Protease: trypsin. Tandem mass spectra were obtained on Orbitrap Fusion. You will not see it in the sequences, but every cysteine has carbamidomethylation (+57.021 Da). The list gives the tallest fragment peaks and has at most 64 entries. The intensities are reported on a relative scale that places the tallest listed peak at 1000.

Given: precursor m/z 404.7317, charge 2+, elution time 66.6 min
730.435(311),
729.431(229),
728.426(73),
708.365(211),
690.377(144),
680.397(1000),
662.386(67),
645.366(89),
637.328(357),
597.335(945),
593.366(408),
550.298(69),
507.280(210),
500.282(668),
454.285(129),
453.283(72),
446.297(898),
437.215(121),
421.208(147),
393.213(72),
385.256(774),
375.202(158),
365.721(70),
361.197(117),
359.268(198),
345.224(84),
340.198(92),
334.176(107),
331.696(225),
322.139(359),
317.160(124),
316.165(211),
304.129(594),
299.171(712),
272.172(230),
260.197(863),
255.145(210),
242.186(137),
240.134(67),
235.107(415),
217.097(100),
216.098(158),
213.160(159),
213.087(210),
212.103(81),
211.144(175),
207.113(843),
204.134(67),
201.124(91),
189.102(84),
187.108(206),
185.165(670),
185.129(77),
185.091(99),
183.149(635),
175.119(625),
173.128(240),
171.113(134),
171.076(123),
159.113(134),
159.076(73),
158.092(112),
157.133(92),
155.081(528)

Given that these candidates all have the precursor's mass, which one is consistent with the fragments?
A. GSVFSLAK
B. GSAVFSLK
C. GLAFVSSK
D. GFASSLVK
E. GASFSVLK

Answer E: GASFSVLK. How many b and y ions match? 0 for A, 3 for B, 1 for C, 2 for D and 6 for E.

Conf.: very strong
Peak labels: 216.098 (b3), 242.186 (y2-H2O), 260.197 (y2), 304.129 (int SFS-H2O), 316.165 (int FSV-H2O), 322.139 (int SFS), 331.696 (y6-H2O++), 334.176 (int FSV), 359.268 (y3), 421.208 (int SFSV), 446.297 (y4), 593.366 (y5), 662.386 (y6-H2O), 680.397 (y6)